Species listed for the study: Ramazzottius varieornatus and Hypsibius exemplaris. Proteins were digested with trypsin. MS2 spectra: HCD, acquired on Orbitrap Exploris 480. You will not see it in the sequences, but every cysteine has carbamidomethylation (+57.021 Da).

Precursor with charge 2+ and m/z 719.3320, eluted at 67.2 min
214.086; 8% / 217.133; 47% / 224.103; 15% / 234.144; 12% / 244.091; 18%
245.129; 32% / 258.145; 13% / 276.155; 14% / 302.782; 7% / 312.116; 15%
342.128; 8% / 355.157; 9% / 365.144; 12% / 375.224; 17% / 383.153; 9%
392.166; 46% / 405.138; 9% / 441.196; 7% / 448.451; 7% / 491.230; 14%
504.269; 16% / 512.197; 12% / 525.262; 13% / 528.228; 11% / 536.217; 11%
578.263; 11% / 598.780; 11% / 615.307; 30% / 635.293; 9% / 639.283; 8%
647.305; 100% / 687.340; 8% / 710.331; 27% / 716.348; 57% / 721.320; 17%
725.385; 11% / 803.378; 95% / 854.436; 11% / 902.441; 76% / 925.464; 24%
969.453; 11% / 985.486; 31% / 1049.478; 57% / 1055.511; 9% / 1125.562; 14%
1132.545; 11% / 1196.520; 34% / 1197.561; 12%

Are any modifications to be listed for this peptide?
Yes, specifically oxidation on M5.

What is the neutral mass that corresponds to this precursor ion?
In daltons, 1436.649, from (m/z − 1.00728) × 2.

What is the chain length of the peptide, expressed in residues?
Its length is 13 residues.

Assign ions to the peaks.
y2 +EK	276.155
y3 +V	375.224
y4 +E	504.269
y6 +PD	716.348
y7 +S	803.378
y8 +V	902.441
y9 +M(ox)	1049.478
y10^2 +F	598.780
y11^2 +P	647.305
b5	536.217
y2-H2O	258.145
y9-CH4SO	985.486
y10-CH4SO	1132.545
y11-CH4SO^2	615.307
b3-H2O	224.103
prec-H2O^2	710.331
internal-PF-CO	217.133
internal-PF	245.129
internal-PDE	342.128
internal-PFM(ox)	392.166
internal-PDEV	441.196
internal-PFM(ox)V	491.230
internal-PFM(ox)VS	578.263

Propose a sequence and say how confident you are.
{"GSPFM(ox)VSPDEVEK": "99%"}

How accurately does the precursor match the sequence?
Compared with the calculated m/z (719.3319), the error amounts to +0.1 ppm.

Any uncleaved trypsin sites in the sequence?
No missed sites.

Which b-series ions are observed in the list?
b5.